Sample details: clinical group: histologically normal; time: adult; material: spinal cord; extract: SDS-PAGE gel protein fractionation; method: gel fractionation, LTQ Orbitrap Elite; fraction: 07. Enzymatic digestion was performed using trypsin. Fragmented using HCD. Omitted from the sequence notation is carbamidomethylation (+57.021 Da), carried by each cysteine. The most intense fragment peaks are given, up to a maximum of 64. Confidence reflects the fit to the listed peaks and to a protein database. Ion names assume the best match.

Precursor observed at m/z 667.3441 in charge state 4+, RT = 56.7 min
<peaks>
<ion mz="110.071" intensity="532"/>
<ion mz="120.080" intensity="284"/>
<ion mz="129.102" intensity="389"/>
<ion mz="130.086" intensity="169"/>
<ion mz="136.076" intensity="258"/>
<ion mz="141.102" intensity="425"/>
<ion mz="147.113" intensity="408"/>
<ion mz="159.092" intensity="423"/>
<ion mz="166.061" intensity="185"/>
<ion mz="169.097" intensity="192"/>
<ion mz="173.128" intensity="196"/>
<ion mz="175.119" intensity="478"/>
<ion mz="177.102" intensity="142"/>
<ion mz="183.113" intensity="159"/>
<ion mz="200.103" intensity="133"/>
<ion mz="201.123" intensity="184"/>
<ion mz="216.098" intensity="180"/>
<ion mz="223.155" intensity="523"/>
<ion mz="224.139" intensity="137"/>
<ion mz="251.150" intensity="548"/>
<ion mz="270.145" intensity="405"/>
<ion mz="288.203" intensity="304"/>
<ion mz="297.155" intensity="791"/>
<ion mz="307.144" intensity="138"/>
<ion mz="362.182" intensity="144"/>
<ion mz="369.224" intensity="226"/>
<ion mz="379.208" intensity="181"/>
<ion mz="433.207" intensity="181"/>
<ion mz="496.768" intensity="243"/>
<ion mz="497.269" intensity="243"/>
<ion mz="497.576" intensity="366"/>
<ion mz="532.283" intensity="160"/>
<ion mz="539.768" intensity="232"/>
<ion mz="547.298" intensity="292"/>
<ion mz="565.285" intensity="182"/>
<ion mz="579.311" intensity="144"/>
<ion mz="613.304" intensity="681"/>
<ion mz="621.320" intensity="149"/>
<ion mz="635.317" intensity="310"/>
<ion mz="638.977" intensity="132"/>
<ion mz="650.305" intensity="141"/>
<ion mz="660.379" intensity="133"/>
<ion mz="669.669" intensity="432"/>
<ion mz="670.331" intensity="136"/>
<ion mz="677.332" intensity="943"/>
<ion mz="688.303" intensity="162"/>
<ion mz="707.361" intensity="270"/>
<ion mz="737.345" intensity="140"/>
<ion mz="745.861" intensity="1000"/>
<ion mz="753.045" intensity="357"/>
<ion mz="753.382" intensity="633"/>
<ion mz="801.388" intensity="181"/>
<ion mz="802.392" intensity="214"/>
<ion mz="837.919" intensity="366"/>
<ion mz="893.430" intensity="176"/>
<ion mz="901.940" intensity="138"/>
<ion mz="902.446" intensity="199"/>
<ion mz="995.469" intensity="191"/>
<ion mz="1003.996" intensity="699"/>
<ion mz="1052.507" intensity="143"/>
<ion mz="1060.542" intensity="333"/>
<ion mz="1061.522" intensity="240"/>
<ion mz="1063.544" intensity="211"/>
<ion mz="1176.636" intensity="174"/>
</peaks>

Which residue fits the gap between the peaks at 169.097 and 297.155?
That is a gap of 128.058, so it matches glutamine (Q) (residue mass 128.059).

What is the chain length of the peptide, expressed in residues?
23 amino acid residues.

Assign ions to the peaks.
[(175.119, "y1"), (369.224, "y3"), (539.768, "y9++"), (613.304, "y10++"), (677.332, "y11++"), (745.861, "y12++"), (497.576, "y12+++"), (837.919, "y14++"), (901.940, "y15++"), (1003.996, "y17++"), (669.669, "y17+++"), (1060.542, "y18++"), (707.361, "y18+++"), (753.045, "y19+++"), (169.097, "b2"), (297.155, "b3"), (547.298, "b5"), (660.379, "b6"), (496.768, "b9++"), (532.283, "b10++"), (737.345, "y12-NH3++"), (893.430, "y15-NH3++"), (141.102, "a2"), (200.103, "internal AQ"), (223.155, "internal LH-CO"), (251.150, "internal LH"), (379.208, "internal QLH"), (110.071, "immonium H"), (120.080, "immonium F"), (497.269, "b9++ M+1"), (753.382, "y19+++ M+1"), (902.446, "y15++ M+1")]

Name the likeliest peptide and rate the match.
PAQLHIGFQALHQFCAQHGRPPR
Reliability: 0.99

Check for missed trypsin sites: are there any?
There are none.

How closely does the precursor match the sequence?
The calculated m/z equals 667.3463; accordingly, the error equals -3.3 ppm.

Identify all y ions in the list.
y1, y3, y9, y10, y11, y12, y14, y15, y17, y18 and y19.